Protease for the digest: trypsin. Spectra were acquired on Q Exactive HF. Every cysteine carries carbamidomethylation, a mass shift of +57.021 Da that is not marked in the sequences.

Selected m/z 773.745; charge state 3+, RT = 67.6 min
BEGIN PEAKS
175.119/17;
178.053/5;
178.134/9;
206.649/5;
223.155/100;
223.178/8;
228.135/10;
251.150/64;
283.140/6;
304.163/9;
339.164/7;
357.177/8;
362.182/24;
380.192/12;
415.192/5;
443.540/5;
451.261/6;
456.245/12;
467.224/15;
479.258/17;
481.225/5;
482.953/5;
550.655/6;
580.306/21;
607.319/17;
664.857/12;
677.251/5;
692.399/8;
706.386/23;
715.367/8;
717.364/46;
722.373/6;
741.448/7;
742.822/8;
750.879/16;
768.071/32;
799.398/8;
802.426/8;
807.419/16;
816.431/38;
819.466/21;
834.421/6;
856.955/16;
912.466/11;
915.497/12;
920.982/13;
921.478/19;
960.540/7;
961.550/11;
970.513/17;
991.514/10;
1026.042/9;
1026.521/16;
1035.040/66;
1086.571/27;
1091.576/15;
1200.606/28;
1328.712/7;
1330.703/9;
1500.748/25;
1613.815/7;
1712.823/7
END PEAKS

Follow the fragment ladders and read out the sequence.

The precursor at m/z 773.745, charge 3+, has a neutral mass of 2318.213 Da.

Reading the y ions from the C-terminus, with water plus a proton (19.018) as the start:
y1 175.119: +156.101 = R
y2 304.163: +129.044 = E
y3 467.224: +163.061 = Y
y4 580.306: +113.082 = L/I
y5 717.364: +137.058 = H
y6 816.431: +99.067 = V
y7 915.497: +99.066 = V
y9 1086.571: +171.074 = a gap (could be G + N, in either order)
y10 1200.606: +114.035 = N
y11 1328.712: +128.106 = K
y13 1500.748: +172.036 = a gap (could be D + G, in either order)
y14 1613.815: +113.067 = L/I
Difference between MH+ and the last y ion: 705.41 = an unassigned stretch

Stepping through the b ions from the N-terminus, beginning from a proton (1.007):
b2 251.150: +250.143 = a gap (could be H + L/I, in either order)
b3 380.192: +129.042 = E
b4 479.258: +99.066 = V
b5 607.319: +128.061 = Q
b6 706.386: +99.067 = V
b7 819.466: +113.080 = L/I
b9 991.514: +172.048 = a gap (could be D + G, in either order)

That gives <gap 250.143>EVQVL<gap 172.048>KN<gap 171.074>VVHLYER; these steps do not settle the rest. Any L could be I.

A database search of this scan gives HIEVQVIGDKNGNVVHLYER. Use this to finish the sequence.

250.143: HI, 250.143 by calculation
172.048: GD, 172.048 by calculation
171.074: GN, 171.064 by calculation
Peptide mass: 2318.213 Da (calculated).

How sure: near certain, 99%
Peak identities: 175.12 y_1 +R; 304.16 y_2 +E; 467.22 y_3 +Y; 580.31 y_4 +L; 717.36 y_5 +H; 816.43 y_6 +V; 915.50 y_7 +V; 1086.57 y_9 +GN; 1200.61 y_10 +N; 1328.71 y_11 +K; 664.86 y_11++; 722.37 y_12++ +D; 1500.75 y_13 +G; 750.88 y_13++; 1613.82 y_14 +I; 807.42 y_14++; 856.96 y_15++ +V; 920.98 y_16++ +Q; 970.51 y_17++ +V; 1035.04 y_18++ +E; 1091.58 y_19++ +I; 251.15 b_2 +HI; 380.19 b_3 +E; 479.26 b_4 +V; 607.32 b_5 +Q; 706.39 b_6 +V; 819.47 b_7 +I; 991.51 b_9 +GD; 799.40 y_6-NH3; 912.47 y_16-NH3++; 1026.04 y_18-H2O++; 1026.52 y_18-NH3++; 362.18 b_3-H2O; 223.16 a_2; 768.07 parent-NH3+++; 228.14 VQ internal; 339.16 EVQ-H2O internal; 357.18 EVQ internal; 415.19 GDKN internal; 456.25 EVQV internal; 921.48 y_16++ iso1